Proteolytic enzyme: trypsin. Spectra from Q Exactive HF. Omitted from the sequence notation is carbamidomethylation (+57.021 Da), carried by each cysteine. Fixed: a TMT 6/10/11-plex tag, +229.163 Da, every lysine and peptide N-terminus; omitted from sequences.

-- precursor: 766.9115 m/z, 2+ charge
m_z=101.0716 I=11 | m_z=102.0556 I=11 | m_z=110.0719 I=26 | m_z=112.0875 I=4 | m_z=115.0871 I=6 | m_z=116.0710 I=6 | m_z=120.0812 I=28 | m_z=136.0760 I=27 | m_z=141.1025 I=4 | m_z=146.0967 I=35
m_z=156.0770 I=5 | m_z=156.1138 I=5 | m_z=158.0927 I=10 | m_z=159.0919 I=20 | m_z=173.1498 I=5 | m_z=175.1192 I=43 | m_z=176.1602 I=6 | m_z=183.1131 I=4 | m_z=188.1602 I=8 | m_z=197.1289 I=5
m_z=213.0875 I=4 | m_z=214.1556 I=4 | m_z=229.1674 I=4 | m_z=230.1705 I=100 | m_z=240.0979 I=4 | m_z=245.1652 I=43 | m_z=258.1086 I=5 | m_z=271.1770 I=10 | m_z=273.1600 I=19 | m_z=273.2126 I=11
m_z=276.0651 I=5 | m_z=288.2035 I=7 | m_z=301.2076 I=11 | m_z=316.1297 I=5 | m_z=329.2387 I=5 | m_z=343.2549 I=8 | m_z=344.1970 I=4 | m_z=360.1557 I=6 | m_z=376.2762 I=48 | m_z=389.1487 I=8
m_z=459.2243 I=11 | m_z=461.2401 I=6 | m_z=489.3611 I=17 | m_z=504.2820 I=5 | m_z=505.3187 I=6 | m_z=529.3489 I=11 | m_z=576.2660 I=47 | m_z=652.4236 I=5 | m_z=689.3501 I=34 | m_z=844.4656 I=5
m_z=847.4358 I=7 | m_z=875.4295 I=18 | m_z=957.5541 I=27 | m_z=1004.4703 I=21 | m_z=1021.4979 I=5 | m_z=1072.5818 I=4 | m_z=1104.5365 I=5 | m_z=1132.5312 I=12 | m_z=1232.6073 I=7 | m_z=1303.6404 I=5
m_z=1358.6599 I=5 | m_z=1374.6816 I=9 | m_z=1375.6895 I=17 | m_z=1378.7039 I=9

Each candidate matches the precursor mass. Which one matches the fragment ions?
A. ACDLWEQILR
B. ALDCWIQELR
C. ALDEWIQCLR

Option A: ACDLWEQILR.

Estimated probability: 99%
Ion assignments:
101.0716 imm Q
102.0556 imm E
112.0875 imm R-NH3
158.0927 y1-NH3
159.0919 imm W
175.1192 y1
230.1705 intact tag
271.1770 y2-NH3
273.2126 a1
288.2035 y2
301.2076 b1
389.1487 CDL internal
461.2401 b2
529.3489 y4
576.2660 b3
689.3501 b4
844.4656 y6
847.4358 a5
875.4295 b5
957.5541 y7
1004.4703 b6
1072.5818 y8
1104.5365 a7
1132.5312 b7
1232.6073 y9